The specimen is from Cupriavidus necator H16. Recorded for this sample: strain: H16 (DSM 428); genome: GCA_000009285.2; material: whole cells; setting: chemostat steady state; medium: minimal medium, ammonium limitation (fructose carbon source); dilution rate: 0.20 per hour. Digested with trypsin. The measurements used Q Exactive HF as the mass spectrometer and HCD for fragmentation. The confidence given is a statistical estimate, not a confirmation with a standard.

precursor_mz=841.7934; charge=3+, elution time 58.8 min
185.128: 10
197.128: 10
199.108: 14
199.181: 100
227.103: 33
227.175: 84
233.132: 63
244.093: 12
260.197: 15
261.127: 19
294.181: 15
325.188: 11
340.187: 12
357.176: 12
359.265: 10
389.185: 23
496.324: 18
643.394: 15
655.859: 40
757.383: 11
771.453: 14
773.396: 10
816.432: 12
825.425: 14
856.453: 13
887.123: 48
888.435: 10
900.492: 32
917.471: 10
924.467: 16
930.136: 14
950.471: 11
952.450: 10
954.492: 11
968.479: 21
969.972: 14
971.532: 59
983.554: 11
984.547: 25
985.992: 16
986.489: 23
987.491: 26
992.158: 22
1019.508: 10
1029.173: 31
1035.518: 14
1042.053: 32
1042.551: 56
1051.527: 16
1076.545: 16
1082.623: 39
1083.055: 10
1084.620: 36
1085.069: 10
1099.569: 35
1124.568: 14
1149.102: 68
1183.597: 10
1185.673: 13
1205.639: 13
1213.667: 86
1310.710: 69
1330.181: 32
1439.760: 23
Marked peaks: 260.197 = y2 +LK, 359.265 = y3 +V, 496.324 = y4 +H, 643.394 = y5 +F, 771.453 = y6 +Q, 900.492 = y7 +E, 971.532 = y8 +A, 1084.620 = y9 +I, 984.547 = y17^2+, 1042.053 = y18^2+ +N[+0.9840], 1099.569 = y19^2+ +D, 1149.102 = y20^2+ +V, 1205.639 = y21^2+ +L, 227.175 = b2 +LL, 983.554 = b9, 1082.623 = b10 +V, 1213.667 = b11 +M, 1310.710 = b12 +P, 655.859 = b12^2+, 1439.760 = b13 +E, 1083.055 = b19^2+, 199.181 = a2, 1185.673 = a11, 185.128 = int(IA), 199.108 = int(PE-CO), 227.103 = int(PE), 340.187 = int(PEI), 1042.551 = y18^2+ isotope
Likeliest peptide: LLVDN[+0.9840]GRLTVMPEIAEQFHVLK
How sure: almost certain
Also possible: -
Chemical formula: C114H187N29O33S
Monoisotopic mass: 2522.3567 Da
Mass error: +0.7 ppm
Intensity explained: 61%
Bond coverage: 17 of 21
Protein: ATP synthase subunit delta (atpH, Q0K5M4)
Position in protein: 82-103
Species: Cupriavidus necator
Order taken from the database: G6-T9, L21-K22